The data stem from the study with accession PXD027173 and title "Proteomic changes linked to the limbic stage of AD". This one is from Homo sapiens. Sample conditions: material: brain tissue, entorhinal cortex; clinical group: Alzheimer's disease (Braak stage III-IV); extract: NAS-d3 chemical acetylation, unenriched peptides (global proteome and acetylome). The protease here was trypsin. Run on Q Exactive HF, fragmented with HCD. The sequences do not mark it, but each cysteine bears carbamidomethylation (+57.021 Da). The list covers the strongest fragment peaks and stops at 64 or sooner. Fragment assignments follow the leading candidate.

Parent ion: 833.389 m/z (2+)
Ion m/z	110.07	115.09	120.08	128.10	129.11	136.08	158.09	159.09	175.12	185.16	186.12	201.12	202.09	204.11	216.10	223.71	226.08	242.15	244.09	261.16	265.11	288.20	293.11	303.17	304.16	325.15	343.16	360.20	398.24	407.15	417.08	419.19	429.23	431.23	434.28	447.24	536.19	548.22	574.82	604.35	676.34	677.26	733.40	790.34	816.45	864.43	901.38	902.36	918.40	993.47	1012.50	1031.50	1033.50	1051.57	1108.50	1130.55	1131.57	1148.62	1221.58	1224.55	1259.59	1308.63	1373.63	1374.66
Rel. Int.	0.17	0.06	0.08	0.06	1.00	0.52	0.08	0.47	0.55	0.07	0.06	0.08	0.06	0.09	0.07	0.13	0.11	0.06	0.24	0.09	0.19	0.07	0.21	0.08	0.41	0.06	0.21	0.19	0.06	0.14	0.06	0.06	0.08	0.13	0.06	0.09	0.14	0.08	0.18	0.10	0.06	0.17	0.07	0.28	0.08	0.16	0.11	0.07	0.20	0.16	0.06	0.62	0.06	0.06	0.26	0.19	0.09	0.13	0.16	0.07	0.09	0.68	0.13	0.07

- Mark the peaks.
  {"129.11": "Imm-R", "136.08": "Imm-Y", "158.09": "y1-NH3", "175.12": "y1", "265.11": "a2", "293.11": "b2", "304.16": "y2", "325.15": "internal NEV-H2O", "343.16": "internal NEV", "407.15": "b3", "419.19": "y3", "536.19": "b4", "548.22": "y4", "677.26": "y5", "790.34": "y6", "901.38": "y7-NH3", "918.40": "y7", "1031.50": "y8", "1130.55": "y9", "1259.59": "y10", "1373.63": "y11"}

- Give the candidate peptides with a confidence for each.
  YENEVLQLEEDER
Estimated confidence: 99%